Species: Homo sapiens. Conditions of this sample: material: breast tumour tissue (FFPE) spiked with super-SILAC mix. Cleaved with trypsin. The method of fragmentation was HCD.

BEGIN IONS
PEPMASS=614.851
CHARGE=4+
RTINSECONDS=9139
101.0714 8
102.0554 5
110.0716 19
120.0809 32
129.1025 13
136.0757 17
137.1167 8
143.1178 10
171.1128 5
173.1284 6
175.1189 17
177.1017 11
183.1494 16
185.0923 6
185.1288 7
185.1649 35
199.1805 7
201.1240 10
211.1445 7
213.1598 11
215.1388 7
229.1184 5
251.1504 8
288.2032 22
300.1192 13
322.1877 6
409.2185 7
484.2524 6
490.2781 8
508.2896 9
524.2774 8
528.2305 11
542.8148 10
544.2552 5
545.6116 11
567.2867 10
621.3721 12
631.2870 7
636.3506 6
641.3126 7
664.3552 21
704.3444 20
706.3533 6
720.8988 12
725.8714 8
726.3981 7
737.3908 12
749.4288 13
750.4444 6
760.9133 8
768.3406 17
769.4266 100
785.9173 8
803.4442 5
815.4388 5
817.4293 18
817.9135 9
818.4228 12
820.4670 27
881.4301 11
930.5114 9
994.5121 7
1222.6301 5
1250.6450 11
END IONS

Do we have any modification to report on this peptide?
The answer is no.

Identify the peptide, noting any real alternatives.
ALHSVLQAVPLNELRQQAAELR
Confidence: 0.99

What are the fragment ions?
101.0714 -> imm Q | 102.0554 -> imm E | 110.0716 -> imm H | 175.1189 -> y1 | 185.1288 -> b2 | 288.2032 -> y2 | 322.1877 -> b3 | 409.2185 -> b4 | 490.2781 -> b5-H2O | 508.2896 -> b5 | 542.8148 -> y9++ | 621.3721 -> b6 | 664.3552 -> y11++ | 720.8988 -> y12++ | 749.4288 -> b7 | 760.9133 -> y13-NH3++ | 769.4266 -> y13++ | 803.4442 -> b8-NH3 | 815.4388 -> y7 | 820.4670 -> b8

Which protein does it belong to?
26S proteasome non-ATPase regulatory subunit 5 (PSMD5, Q16401), residues 24 to 45.

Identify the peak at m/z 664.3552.
m/z: 664.3552 | Ion: y11++ | Description: the last 11 residues (NELRQQAAELR), charge 2+